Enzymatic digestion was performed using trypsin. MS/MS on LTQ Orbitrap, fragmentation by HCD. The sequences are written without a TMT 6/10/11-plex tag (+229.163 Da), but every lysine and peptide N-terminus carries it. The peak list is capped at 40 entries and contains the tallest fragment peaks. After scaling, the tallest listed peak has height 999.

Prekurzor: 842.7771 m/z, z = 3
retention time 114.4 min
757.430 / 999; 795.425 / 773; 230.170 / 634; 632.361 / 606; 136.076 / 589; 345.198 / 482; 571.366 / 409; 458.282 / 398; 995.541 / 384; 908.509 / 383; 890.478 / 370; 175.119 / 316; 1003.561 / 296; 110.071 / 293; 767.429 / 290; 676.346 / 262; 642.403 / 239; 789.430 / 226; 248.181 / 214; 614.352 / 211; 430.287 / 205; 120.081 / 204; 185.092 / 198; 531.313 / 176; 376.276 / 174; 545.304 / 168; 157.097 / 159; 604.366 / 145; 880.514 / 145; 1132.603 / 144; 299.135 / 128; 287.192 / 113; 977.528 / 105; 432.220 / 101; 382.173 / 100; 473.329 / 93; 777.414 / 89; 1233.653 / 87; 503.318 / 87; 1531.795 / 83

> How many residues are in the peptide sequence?
20 residues in total.

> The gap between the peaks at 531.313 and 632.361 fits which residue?
The match is threonine (T): gap 101.048, residue mass 101.048.

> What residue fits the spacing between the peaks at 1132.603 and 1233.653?
The residue mass of threonine (T) is 101.048, which matches the gap of 101.050.

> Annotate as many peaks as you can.
175.119 y1, 432.220 y3, 545.304 y4, 676.346 y5, 789.430 y6, 890.478 y7, 1003.561 y8, 1132.603 y9, 1233.653 y10, 287.192 b1, 531.313 b3, 632.361 b4, 795.425 b5, 908.509 b6, 995.541 b7, 614.352 b4-H2O, 777.414 b5-H2O, 977.528 b7-H2O, 503.318 a3, 604.366 a4, 767.429 a5, 880.514 a6, 157.097 internal SP-CO, 185.092 internal SP, 299.135 internal PSN, 120.081 Imm-F, 136.076 Imm-Y, 230.170 whole tag

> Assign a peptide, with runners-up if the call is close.
1. GPFTYISPSNTELTLMIQER | very high, 99%

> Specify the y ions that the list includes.
y1, y3, y4, y5, y6, y7, y8, y9 and y10.

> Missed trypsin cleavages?
No site was missed.

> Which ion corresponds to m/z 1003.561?
At m/z 1003.561: y8, corresponding to the last 8 residues (LTLMIQER), charge 1+.

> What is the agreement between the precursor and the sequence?
Taking 842.7752 as the calculated m/z, the error equals +2.2 ppm.